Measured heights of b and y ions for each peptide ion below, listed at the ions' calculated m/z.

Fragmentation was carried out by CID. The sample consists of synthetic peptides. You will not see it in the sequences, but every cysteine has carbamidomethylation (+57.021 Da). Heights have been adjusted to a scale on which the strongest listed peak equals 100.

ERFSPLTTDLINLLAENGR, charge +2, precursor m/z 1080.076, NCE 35
BEGIN PEAKS
346.183 / 5 = y3
433.219 / 1 = b3
475.226 / 2 = y4
520.251 / 3 = b4
524.259 / 1 = b9++
546.263 / 6 = y5
659.347 / 5 = y6
730.388 / 3 = b6
750.906 / 2 = b13++
772.431 / 5 = y7
820.454 / 1 = y15++
831.436 / 2 = b7
886.474 / 10 = y8
932.484 / 3 = b8
993.021 / 2 = b18++
999.558 / 8 = y9
1015.555 / 70 = y18++
1047.510 / 76 = b9
1112.642 / 100 = y10
1160.595 / 4 = b10
1227.669 / 10 = y11
1273.679 / 8 = b11
1328.717 / 8 = y12
1387.722 / 5 = b12
1429.765 / 9 = y13
1500.806 / 4 = b13
1542.849 / 2 = y14
1613.890 / 6 = b14
1639.901 / 13 = y15
1684.927 / 4 = b15
1726.933 / 5 = y16
1813.969 / 10 = b16
1874.002 / 7 = y17
1985.034 / 3 = b18
END PEAKS

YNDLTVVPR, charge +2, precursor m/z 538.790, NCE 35
BEGIN PEAKS
175.119 / 3 = y1
272.172 / 36 = y2
278.114 / 18 = b2
342.724 / 6 = y6++
371.240 / 61 = y3
393.140 / 29 = b3
457.259 / 2 = y8++
470.309 / 43 = y4
506.225 / 32 = b4
571.356 / 100 = y5
607.272 / 6 = b5
684.440 / 17 = y6
706.341 / 13 = b6
799.467 / 46 = y7
805.409 / 12 = b7
913.510 / 4 = y8
END PEAKS

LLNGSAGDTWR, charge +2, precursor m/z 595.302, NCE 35
BEGIN PEAKS
175.119 / 2 = y1
227.175 / 20 = b2
341.218 / 11 = b3
353.169 / 1 = y6++
361.198 / 6 = y2
398.240 / 5 = b4
425.196 / 1 = y8++
462.246 / 14 = y3
482.218 / 41 = y9++
485.272 / 7 = b5
538.760 / 21 = y10++
556.309 / 13 = b6
577.273 / 44 = y4
613.330 / 2 = b7
634.294 / 62 = y5
705.331 / 44 = y6
728.357 / 6 = b8
792.363 / 24 = y7
829.405 / 2 = b9
849.385 / 41 = y8
963.428 / 100 = y9
1015.484 / 3 = b10
1076.512 / 2 = y10
END PEAKS